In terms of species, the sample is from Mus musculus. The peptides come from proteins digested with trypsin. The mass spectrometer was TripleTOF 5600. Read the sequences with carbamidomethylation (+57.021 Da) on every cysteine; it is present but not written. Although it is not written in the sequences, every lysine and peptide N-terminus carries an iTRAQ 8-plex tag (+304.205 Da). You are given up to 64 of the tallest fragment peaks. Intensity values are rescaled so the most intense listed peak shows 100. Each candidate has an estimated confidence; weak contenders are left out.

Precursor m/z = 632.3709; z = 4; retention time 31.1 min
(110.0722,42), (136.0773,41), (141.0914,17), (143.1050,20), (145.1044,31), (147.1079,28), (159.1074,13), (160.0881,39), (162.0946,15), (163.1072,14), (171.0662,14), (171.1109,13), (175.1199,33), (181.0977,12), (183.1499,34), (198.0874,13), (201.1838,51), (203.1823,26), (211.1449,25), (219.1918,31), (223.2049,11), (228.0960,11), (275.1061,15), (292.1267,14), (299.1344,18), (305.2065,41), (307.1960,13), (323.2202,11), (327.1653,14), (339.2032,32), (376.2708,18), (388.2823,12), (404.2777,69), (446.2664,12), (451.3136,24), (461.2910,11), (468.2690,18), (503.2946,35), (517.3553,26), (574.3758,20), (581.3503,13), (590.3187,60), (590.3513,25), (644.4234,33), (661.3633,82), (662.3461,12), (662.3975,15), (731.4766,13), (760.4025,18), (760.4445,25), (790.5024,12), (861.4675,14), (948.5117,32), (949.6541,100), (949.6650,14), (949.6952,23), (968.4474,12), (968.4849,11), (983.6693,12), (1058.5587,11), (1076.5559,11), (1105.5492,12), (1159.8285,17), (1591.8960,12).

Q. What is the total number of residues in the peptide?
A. Residues: 18.

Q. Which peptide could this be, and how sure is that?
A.
* VIKPLQYQSTVASGTVAR 0.99

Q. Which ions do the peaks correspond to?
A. y7 at 661.3633, b1 at 404.2777, y6 at 590.3187, imm Y at 136.0773, y5 at 503.2946, y1 at 175.1199, b6++ at 644.4234, y10 at 948.5117, b2 at 517.3553, y8 at 760.4445, y9 at 861.4675, b3 at 949.6650, y4 at 446.2664, y11-H2O at 1058.5587, y11 at 1076.5559

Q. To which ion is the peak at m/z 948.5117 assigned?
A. The signal at m/z 948.5117 corresponds to y10, namely the last 10 residues (STVASGTVAR), charge 1+.

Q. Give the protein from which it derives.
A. Nucleolar GTP-binding protein 2 (Gnl2, Q99LH1), residues 56 to 73.